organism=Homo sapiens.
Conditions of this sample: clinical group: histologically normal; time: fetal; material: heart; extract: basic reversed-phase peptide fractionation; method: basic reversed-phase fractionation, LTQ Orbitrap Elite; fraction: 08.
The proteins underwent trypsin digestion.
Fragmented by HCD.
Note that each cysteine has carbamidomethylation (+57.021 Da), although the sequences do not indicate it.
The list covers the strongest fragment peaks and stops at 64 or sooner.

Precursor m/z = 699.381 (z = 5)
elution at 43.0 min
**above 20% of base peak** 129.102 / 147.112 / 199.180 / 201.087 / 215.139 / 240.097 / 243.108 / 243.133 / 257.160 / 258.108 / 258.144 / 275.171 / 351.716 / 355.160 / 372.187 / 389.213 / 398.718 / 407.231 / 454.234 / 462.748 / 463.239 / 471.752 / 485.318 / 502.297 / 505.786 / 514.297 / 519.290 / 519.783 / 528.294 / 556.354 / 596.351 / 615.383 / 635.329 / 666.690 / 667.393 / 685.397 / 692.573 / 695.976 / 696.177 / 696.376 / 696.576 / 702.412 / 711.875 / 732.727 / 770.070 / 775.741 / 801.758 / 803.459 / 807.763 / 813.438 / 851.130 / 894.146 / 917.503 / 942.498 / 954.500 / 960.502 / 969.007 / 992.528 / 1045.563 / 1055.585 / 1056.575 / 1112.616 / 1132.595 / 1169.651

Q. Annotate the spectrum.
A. 813.438 = y21+++, 775.741 = y20+++, 528.294 = b9++, 389.213 = y3, 471.752 = b8++, 129.102 = y1-H2O, 942.498 = b8, 685.397 = b6, 851.130 = y22+++, 696.376 = precursor-NH3^5 iso2, 695.976 = precursor-NH3^5, 1132.595 = y10, 696.177 = precursor-NH3^5 iso1, 917.503 = y8, 258.144 = y2-NH3, 147.112 = y1, 702.412 = y6, 732.727 = y19+++, 407.231 = b7++, 519.783 = b9-NH3++, 556.354 = b5, 462.748 = b8-H2O++, 372.187 = y3-NH3, 258.108 = EQ internal, 667.393 = b6-H2O, 803.459 = y7, 502.297 = y4, 398.718 = b7-NH3++, 696.576 = precursor-NH3^5 iso3, 635.329 = y11++, 1055.585 = b9, 1112.616 = b19++, 243.133 = EL internal, 275.171 = y2, 463.239 = b8-NH3++, 201.087 = AE internal, 215.139 = EL-CO internal, 240.097 = EQ-H2O internal, 1045.563 = y9, 666.690 = b17+++, 894.146 = y23+++, 257.160 = y2-H2O, 615.383 = y5, 485.318 = b4, 243.108 = QN internal, 519.290 = b9-H2O++

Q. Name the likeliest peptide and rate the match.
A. SRKLAEQELIETSERVQLLHSQNTSLINQK
Posterior probability: 99%
Next best: none close

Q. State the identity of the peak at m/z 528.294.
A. Assignment for m/z 528.294: b9++, i.e. the first 9 residues (SRKLAEQEL), charge 2+.